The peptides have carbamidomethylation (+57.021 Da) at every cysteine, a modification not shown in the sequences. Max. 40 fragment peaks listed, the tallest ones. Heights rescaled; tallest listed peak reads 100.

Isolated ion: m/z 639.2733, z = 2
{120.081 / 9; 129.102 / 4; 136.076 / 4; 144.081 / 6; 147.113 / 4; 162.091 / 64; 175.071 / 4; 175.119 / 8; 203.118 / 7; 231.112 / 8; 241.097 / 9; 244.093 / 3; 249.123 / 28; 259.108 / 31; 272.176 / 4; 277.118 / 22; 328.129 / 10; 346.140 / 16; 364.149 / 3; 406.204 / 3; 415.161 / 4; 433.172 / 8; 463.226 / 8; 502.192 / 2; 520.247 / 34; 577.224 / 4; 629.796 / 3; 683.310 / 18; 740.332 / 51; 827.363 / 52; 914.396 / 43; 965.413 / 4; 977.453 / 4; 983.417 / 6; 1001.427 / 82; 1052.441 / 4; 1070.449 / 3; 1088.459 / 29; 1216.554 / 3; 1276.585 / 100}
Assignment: (ac)-FSSSSGYGGGSSR - fair, 80% or anything else - speculative, 20%
What each peak is: y11 (1001.427), a1 (162.091), y9 (827.363), y8 (740.332), y10 (914.396), y6 (520.247), b2-H2O (259.108), y12 (1088.459), a2 (249.123), b2 (277.118), y7 (683.310), b3-H2O (346.140), imm. F (120.081), y5 (463.226), y1 (175.119), b4-H2O (433.172), y11-H2O (983.417), imm. Y (136.076), b6-H2O (577.224), int SS (175.071), y12-H2O (1070.449), b3 (364.149), y4 (406.204)

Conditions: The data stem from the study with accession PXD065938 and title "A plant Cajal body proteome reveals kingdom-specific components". The sample was sourced from Nicotiana benthamiana. Sample details: material: leaf nuclear fractions and isolated Cajal bodies; extract: fluorescence-activated sorted nuclei and particles, crosslink reversed; method: label-free, Orbitrap Exploris 480, top20 HCD; pooled peak list. The sample was digested using trypsin. Processing: isotope clusters collapsed and converted to charge 1; other peaks left as measured.